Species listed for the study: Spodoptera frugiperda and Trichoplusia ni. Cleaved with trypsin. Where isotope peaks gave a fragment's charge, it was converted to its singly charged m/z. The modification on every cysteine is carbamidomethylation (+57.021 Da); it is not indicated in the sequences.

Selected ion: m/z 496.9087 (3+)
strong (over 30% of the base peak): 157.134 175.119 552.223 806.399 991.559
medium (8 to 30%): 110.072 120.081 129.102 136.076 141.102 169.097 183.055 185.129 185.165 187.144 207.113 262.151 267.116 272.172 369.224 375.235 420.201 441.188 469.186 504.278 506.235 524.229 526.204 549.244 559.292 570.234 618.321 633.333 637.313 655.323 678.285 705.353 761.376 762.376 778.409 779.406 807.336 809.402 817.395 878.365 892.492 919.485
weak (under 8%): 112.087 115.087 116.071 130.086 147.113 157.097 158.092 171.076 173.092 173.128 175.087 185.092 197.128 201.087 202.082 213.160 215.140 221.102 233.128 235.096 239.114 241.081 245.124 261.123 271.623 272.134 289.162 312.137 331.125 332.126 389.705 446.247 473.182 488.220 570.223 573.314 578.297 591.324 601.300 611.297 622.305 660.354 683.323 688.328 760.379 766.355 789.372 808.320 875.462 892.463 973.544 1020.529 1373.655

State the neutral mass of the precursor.
It is 1487.704 Da, since (m/z − 1.00728) × 3 gives that value.

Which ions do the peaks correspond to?
175.12 y_1+, 262.15 y_2+, 375.24 y_3+, 504.28 y_4+, 618.32 y_5+, 705.35 y_6+, 806.40 y_7+, 919.49 y_8+, 1020.53 y_9+, 185.09 b_2+, 332.13 b_3+, 469.19 b_4+, 235.10 b_4++, 570.23 b_5+, 683.32 b_6+, 158.09 y_1-NH3+, 245.12 y_2-NH3+, 601.30 y_5-NH3+, 688.33 y_6-NH3+, 789.37 y_7-NH3+, 1373.66 y_12-H2O+, 506.24 b_5-CH4SO+, 552.22 b_5-H2O+, 766.36 b_7-H2O+, 157.10 a_2+, 655.32 a_6+, 331.13 internal SNE, 473.18 internal SM[+15.9949]HT, 110.07 Imm-H, 112.09 Imm-R-NH3

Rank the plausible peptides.
PSM[+15.9949]HTITSNELSR
How sure: 98%

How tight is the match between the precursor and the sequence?
theoretical_mz=496.9086; error=+0.3 ppm.